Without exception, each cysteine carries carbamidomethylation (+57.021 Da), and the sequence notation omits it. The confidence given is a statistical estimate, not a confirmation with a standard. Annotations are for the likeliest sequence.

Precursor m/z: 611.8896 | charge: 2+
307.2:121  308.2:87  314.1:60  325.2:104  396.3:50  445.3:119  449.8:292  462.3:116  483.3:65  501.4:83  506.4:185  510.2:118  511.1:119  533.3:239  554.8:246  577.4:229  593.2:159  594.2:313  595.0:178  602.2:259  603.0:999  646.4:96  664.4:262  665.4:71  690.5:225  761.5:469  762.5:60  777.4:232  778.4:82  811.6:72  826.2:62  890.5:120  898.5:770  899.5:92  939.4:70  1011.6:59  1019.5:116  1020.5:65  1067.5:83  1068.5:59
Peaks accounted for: 577.4 [y5], 690.5 [y6 +I], 761.5 [y7 +A], 898.5 [y8 +H], 449.8 [y8++], 1011.6 [y9 +I], 506.4 [y9++], 554.8 [y10++ +P], 325.2 [b3 +NPI], 462.3 [b4 +H], 533.3 [b5 +A], 646.4 [b6 +I], 307.2 [b3-H2O], 445.3 [b4-NH3], 603.0 [prec-H2O++], 762.5 [y7 M+1], 899.5 [y8 M+1]
Putative peptide: NPIHAIGLLIR(+6.02) (99%)
Elemental formula: C50[13C]6H97N17O13; Monoisotopic mass: 1221.7653 Da; Mass error: -0.5 ppm; Intensity explained: 61%; Backbone bonds with an ion: 6 of 10; Source protein: Nuclear pore complex protein Nup160 (NUP160, Q12769); Residues: 667-677; Protein's organism: Homo sapiens; Precursor neutral mass: 1221.765 Da; Order taken from the database: G7-R11

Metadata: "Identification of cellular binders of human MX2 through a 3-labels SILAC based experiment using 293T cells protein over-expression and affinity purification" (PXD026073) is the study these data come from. The sample analysed here came from Homo sapiens. Sample details: strain: 293T; material: cell lysate; extract: streptavidin affinity purification. Proteolytic enzyme: trypsin. Acquisition instrument: LTQ Orbitrap Velos. Fragment m/z values are accurate only to about 0.5.